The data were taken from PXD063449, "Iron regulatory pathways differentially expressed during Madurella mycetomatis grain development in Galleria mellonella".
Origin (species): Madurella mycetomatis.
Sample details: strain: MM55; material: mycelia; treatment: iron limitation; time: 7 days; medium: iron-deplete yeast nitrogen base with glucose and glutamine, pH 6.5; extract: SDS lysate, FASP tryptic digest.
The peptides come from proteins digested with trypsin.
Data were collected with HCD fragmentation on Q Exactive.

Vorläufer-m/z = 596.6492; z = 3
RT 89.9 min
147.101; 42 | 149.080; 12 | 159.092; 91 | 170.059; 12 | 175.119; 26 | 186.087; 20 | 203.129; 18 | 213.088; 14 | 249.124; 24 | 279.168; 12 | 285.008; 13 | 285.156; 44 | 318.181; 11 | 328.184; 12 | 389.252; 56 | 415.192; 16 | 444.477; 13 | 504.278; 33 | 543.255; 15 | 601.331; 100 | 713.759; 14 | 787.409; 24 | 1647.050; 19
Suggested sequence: EFVGQVIDIWPDLTR
Assignment confidence: fairly high, 90%
Alternatives: nothing close
Formula: C83H126N20O24
Calculated monoisotopic mass: 1786.9254 Da
Share of listed intensity explained: 74%
Backbone bonds with an ion: 5 of 14
Neutral mass: 1786.926 Da
Order taken from the database: E1-I9, L13-T14
Peak assignments:
mz,ion
601.33,y(5)
159.09,immonium W
389.25,y(3)
285.16,internal VGQ
504.28,y(4)
175.12,y(1)
787.41,y(6)
249.12,a(2)
186.09,internal GQ
415.19,b(4)-18
543.26,b(5)-18
213.09,internal PD
328.18,internal VID